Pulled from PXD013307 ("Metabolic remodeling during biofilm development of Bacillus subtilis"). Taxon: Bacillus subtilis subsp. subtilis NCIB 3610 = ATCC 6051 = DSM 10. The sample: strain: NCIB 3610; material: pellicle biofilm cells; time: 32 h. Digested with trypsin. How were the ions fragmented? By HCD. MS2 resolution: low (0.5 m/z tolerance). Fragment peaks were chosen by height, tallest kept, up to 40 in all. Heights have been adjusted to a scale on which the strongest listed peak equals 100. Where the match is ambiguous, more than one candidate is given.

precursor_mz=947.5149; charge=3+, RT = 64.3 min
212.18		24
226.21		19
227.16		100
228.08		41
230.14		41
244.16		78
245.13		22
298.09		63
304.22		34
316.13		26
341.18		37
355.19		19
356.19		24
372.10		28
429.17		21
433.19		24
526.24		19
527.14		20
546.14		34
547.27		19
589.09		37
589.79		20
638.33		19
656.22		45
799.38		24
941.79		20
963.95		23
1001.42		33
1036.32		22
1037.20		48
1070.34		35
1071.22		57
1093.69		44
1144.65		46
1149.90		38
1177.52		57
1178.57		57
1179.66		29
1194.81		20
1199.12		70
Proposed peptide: TTLLNLLATIDKPTQGEMMINGIQPK 90%
PTMs: none
Elemental formula: C124H214N32O39S2
Monoisotopic mass: 2839.5187 Da
Precursor error: +1.5 ppm
Explained intensity: 33%
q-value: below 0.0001
Source protein: Uncharacterized ABC transporter ATP-binding protein YvcR (yvcR, O06980)
Protein positions: 49-74
Protein's organism: Bacillus subtilis
Precursor neutral mass: 2839.523 Da
Peak assignments: 244.16 (y2), 298.09 (b3-H2O), 1178.57 (b22++), 656.22 (y6), 1149.90 (b21++ or y21++), 1001.42 (y18++), 372.10 (y3), 316.13 (b3), 1036.32 (y19++ or b19++), 429.17 (b4), 526.24 (b5-NH3), 355.19 (y3-NH3), 638.33 (b6-H2O or y6-H2O)